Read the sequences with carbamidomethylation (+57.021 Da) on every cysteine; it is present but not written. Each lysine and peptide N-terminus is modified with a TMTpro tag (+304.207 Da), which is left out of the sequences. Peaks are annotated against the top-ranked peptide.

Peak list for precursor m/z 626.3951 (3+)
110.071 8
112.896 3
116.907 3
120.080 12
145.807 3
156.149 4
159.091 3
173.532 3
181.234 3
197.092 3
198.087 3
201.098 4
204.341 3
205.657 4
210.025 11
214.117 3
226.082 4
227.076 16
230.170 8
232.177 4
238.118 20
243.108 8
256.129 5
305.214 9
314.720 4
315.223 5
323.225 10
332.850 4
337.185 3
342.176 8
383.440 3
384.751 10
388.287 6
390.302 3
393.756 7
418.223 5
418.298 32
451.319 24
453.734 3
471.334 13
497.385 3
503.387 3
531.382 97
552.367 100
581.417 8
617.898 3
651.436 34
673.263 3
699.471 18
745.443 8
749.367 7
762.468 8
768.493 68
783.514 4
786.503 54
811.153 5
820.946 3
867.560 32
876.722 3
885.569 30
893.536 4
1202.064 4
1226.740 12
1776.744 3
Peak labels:
- 451.319: y1 +K
- 552.367: y2 +T
- 651.436: y3 +V
- 893.536: y5 +NQ
- 418.298: b1 +L
- 531.382: b2 +L
- 699.471: b4 +PA
- 786.503: b5 +S
- 885.569: b6 +V
- 1226.740: b9 +VNQ
- 762.468: y4-NH3
- 768.493: b5-H2O
- 867.560: b6-H2O
- 390.302: a1
- 503.387: a2
- 214.117: int. VN
- 238.118: int. PAS-H2O
- 243.108: int. NQ
- 256.129: int. PAS
- 342.176: int. VNQ
- 305.214: intact tag
Ranked matches: {"LLPASVVNQVTK": 0.99}
PTMs: only the fixed ones; Monoisotopic mass: 1876.1643 Da; Mass error: -0.4 ppm; Cleavages seen: 9 of 11; Order taken from the database: P3-A4, N8-Q9

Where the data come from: The protease used was trypsin. Instrument used: Orbitrap Exploris 480. Multiply charged fragments may be listed at their singly charged m/z, since the data were charge-deconvoluted.